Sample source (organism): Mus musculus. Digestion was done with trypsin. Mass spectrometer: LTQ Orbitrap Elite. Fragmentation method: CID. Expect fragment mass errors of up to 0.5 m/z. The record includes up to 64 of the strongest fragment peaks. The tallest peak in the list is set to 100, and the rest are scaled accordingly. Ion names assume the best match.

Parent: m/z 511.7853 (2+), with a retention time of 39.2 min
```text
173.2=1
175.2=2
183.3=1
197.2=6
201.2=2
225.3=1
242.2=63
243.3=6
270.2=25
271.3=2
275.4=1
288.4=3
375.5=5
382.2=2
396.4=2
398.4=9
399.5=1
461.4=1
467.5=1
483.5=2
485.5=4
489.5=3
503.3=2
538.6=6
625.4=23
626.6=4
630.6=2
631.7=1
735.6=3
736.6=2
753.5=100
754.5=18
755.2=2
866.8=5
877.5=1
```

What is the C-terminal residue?
Arginine (R).

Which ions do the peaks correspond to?
175.2 -> y1 +R; 288.4 -> y2 +I; 375.5 -> y3 +S; 538.6 -> y4 +Y; 625.4 -> y5 +S; 753.5 -> y6 +Q; 866.8 -> y7 +I; 398.4 -> b3 +(cam)-VIQ; 485.5 -> b4 +S; 630.6 -> b5-H2O; 242.2 -> a2; 399.5 -> b3 13C; 626.6 -> y5 13C; 631.7 -> b5-H2O 13C; 754.5 -> y6 13C

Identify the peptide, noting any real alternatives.
(cam)-VIQSYSIR 85%